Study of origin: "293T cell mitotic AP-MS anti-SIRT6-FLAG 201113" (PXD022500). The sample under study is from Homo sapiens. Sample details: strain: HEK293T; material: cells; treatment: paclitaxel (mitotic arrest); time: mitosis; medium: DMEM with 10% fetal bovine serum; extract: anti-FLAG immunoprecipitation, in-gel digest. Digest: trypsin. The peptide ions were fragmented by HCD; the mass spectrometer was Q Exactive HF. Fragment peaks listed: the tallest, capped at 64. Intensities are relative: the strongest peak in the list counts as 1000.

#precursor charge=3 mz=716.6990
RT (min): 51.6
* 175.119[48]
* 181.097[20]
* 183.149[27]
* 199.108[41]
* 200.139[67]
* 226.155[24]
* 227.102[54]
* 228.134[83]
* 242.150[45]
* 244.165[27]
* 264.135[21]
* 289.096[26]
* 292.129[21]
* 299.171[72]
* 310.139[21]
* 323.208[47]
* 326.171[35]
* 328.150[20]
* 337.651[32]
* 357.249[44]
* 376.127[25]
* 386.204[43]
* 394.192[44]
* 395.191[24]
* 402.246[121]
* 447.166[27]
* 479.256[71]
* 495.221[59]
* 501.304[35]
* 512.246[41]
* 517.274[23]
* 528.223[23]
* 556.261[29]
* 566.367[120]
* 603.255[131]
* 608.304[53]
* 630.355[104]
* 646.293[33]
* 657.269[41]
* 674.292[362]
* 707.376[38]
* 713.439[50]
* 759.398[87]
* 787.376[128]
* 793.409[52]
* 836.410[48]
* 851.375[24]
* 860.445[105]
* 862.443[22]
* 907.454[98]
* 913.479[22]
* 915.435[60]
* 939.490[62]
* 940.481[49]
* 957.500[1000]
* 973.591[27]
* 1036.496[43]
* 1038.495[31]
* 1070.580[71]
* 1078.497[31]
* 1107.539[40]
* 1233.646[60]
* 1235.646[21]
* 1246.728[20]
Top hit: [+57.0215]-VAASC[+57.0215]GAIQYIPTELDQVR
Est. probability: 75%
Peaks accounted for: 175.119 (y1), 402.246 (y3), 517.274 (y4), 630.355 (y5), 759.398 (y6), 860.445 (y7), 957.500 (y8), 479.256 (y8²⁺), 1070.580 (y9), 1233.646 (y10), 228.134 (b2), 299.171 (b3), 386.204 (b4), 603.255 (b6), 674.292 (b7), 787.376 (b8), 915.435 (b9), 1078.497 (b10), 939.490 (y8-H2O), 940.481 (y8-NH3), 793.409 (y14-NH3²⁺), 528.223 (b5-H2O), 200.139 (a2), 646.293 (a7), 181.097 (int PT-H2O), 199.108 (int PT), 242.150 (int IQ), 264.135 (int QY-CO), 289.096 (int C[+57.0215]GA), 292.129 (int QY), 310.139 (int PTE-H2O), 328.150 (int PTE), 376.127 (int ASC[+57.0215]G), 556.261 (int PTELD)